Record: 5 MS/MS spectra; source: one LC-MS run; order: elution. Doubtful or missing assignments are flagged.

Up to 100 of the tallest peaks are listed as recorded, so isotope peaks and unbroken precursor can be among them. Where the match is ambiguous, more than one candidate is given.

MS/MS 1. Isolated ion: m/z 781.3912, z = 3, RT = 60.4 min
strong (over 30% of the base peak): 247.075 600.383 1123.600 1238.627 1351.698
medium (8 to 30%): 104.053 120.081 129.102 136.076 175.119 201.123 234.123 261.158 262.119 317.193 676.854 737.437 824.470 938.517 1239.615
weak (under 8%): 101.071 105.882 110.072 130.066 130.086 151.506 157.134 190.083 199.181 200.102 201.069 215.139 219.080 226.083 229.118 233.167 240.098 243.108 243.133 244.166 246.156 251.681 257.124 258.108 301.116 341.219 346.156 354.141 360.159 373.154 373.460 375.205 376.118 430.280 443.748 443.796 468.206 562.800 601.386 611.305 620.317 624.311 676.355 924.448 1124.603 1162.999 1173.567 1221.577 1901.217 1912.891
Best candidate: MDLEQNFIIN(+0.98)GQNSHGLIAAR
ID confidence: very high, 98%
Fragment matches: 175.12 y1, 246.16 y2, 317.19 y3, 430.28 y4, 600.38 y6, 737.44 y7, 824.47 y8, 938.52 y9, 1123.60 y11, 1238.63 y12, 1351.70 y13, 676.36 y13²⁺, 247.08 b2, 360.16 b3, 1912.89 b17, 1221.58 y12-NH3, 611.31 y12-NH3²⁺, 219.08 a2, 201.12 DL-CO internal, 215.14 LE-CO internal, 229.12 DL internal, 233.17 FI-CO internal, 234.12 NF-CO internal, 240.10 EQ-H2O internal, 243.11 QN internal, 243.13 LE internal, 258.11 EQ internal, 261.16 FI internal, 262.12 NF internal, 301.12 N(+0.98)GQ internal, 375.21 NFI internal, 101.07 Q immonium, 104.05 M immonium, 110.07 H immonium, 120.08 F immonium, 601.39 y6 isotope, 1124.60 y11 isotope

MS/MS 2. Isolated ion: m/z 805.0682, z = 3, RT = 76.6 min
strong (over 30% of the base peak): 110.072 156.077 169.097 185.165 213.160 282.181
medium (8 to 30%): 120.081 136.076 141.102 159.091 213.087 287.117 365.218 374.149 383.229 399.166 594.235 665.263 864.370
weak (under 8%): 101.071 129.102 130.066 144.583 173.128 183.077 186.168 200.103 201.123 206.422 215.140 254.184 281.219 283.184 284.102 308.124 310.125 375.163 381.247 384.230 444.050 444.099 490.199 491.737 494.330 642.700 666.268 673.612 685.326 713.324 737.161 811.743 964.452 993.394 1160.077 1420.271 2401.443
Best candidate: VLIPAITPDWNSLEAQAGYSMH
ID confidence: high, 90%
Fragment matches: 156.08 y1, 287.12 y2, 374.15 y3, 594.24 y5, 665.26 y6, 864.37 y8, 993.39 y9, 213.16 b2, 494.33 b5, 185.17 a2, 141.10 PA-CO internal, 169.10 PA internal, 173.13 SL-CO internal, 200.10 AQ internal, 201.12 SL internal, 213.09 PD internal, 215.14 IT internal, 282.18 IPA internal, 308.12 GYS internal, 383.23 PAIT internal, 399.17 PDW internal, 713.32 PDWNSL internal, 101.07 Q immonium, 110.07 H immonium, 136.08 Y immonium, 159.09 W immonium, 186.17 a2 isotope, 283.18 IPA internal isotope, 384.23 PAIT internal isotope, 666.27 y6 isotope

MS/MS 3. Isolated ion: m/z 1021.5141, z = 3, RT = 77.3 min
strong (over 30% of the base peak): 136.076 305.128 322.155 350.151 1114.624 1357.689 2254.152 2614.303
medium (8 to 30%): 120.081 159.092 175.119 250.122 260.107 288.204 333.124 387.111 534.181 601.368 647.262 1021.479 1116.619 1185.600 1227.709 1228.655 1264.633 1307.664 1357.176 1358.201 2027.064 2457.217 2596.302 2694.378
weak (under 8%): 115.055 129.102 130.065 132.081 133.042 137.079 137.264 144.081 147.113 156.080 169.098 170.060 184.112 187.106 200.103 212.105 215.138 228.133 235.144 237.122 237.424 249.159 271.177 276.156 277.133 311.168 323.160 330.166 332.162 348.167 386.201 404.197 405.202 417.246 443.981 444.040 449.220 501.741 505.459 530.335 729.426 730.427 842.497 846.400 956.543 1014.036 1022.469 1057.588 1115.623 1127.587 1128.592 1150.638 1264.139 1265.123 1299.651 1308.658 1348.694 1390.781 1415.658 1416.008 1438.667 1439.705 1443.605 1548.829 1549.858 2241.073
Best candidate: unassigned

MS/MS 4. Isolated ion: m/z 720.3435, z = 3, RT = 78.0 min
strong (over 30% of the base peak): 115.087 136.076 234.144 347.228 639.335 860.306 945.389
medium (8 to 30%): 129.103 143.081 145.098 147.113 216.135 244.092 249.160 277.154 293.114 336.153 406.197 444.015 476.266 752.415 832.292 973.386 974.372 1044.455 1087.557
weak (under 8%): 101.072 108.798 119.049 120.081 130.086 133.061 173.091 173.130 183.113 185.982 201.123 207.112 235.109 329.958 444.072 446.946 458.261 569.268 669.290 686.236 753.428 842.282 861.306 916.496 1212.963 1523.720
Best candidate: AADQYDSSIVTAYLYELSK, carrying a sodium ion in place of a proton (+21.982 Da) at an undetermined site
ID confidence: high, 90%
Fragment matches: 147.11 y1, 234.14 y2, 347.23 y3, 476.27 y4, 639.34 y5, 752.42 y6, 1087.56 y9, 143.08 b2, 686.24 b6, 860.31 b8, 973.39 b9, 129.10 y1-H2O, 130.09 y1-NH3, 216.14 y2-H2O, 458.26 y4-H2O, 842.28 b8-H2O, 115.09 a2, 945.39 a9, 145.10 TA-CO internal, 173.09 TA internal, 173.13 SI-CO internal, 183.11 SI-H2O internal, 201.12 SI internal, 207.11 AY-CO internal, 235.11 AY internal, 249.16 YL-CO internal, 277.15 YL internal, 293.11 YE internal, 336.15 TAY internal, 406.20 LYE internal, 101.07 Q immonium, 136.08 Y immonium, 861.31 b8 isotope

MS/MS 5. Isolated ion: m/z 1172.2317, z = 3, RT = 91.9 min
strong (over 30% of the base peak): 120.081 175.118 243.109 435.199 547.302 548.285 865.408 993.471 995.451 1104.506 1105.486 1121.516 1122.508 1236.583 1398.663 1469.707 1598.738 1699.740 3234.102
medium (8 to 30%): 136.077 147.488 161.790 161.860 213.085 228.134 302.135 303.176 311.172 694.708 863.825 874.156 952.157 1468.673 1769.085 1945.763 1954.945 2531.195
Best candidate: GLNQASTNASNGVNFIQVTEAYLQETTDIMQ(+0.98)R
ID confidence: moderate, 70%
Next best: GLNQASTNASNGVNFIQVTEAYLQ(+0.98)ETTDIMQR, very low, 10%
Same sequence; the site is what is uncertain.
Fragment matches (best match): 175.12 y1, 435.20 y3, 548.29 y4, 865.41 y7, 1122.51 y9, 1398.66 y11, 1469.71 y12, 1598.74 y13, 1104.51 y9-H2O, 1105.49 y9-NH3, 228.13 LN internal, 243.11 NQ internal, 302.14 TEA internal, 120.08 F immonium, 136.08 Y immonium

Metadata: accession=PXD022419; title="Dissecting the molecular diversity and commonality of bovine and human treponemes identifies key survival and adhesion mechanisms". Recorded for this sample: material: cell pellet. Digestion: trypsin. The mass spectrometer was Q Exactive.